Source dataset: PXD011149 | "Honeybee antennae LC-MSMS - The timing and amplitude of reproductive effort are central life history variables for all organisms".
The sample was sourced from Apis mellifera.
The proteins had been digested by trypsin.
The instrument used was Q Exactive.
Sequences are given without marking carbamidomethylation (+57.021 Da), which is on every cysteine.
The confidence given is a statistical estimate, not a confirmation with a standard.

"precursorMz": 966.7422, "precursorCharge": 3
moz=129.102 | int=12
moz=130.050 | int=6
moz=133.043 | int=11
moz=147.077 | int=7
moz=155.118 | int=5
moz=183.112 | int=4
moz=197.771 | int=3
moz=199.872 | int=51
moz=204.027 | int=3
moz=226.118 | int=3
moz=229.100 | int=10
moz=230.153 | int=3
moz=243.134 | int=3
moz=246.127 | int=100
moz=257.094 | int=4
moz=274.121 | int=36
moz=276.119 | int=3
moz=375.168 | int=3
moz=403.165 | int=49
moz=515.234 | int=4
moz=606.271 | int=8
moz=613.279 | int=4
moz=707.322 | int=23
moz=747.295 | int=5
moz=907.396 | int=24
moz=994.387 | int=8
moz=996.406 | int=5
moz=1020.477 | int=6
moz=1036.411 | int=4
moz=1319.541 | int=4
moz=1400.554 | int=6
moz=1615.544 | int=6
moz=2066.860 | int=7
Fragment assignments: 130.05 (y1-NH3) | 133.04 (a1) | 147.08 (y1) | 243.13 (int LE) | 246.13 (a2) | 274.12 (b2) | 276.12 (y2) | 375.17 (a3) | 403.17 (b3) | 606.27 (y5) | 707.32 (y6) | 907.40 (y8) | 996.41 (b16++) | 1020.48 (y9)
Putative peptide: CLELNEEDLDDKCDELAETKN(+0.98)SEQ
Estimated probability: 0.85
Modifications: deamidation on N21; Theoretical neutral mass: 2897.2066 Da; Mass error: -0.6 ppm; Backbone bonds with an ion: 8 of 23; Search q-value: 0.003; Protein: SPARC (LOC408937, A0A7M7GQ39); Position in protein: 281-304; Protein's organism: Apis mellifera; Neutral mass: 2897.205 Da; Order taken from the database: C1-L2, L4-E15, A17-E18, K20-S22